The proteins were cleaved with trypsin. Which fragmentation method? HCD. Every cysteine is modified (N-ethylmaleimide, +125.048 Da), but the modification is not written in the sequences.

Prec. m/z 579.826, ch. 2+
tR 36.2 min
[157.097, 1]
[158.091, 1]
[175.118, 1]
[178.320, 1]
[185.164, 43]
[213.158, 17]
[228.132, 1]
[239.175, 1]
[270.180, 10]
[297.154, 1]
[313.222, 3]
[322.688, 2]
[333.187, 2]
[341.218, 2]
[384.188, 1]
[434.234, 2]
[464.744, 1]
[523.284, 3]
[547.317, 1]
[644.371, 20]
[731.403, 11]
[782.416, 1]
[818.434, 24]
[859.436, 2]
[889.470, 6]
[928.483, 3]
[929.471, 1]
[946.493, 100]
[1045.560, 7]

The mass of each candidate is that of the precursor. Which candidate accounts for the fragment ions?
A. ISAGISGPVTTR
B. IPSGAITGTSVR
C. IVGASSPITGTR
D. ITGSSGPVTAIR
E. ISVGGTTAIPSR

Candidate C.

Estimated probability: 0.99
Assigned peaks:
| m/z | ion |
|---|---|
| 946.493 | y10 |
| 185.164 | a2 |
| 818.434 | y8 |
| 644.371 | y6 |
| 213.158 | b2 |
| 731.403 | y7 |
| 270.180 | b3 |
| 1045.560 | y11 |
| 889.470 | y9 |
| 928.483 | y10-H2O |
| 313.222 | a4 |
| 523.284 | y11^2+ |
| 322.688 | y6^2+ |
| 434.234 | y4 |
| 341.218 | b4 |
| 333.187 | y3 |
| 175.118 | y1 |
| 464.744 | y10-H2O^2+ |
| 228.132 | internal VGA |
| 547.317 | y5 |
| 929.471 | y10-NH3 |
| 157.097 | internal VG |
| 158.091 | y1-NH3 |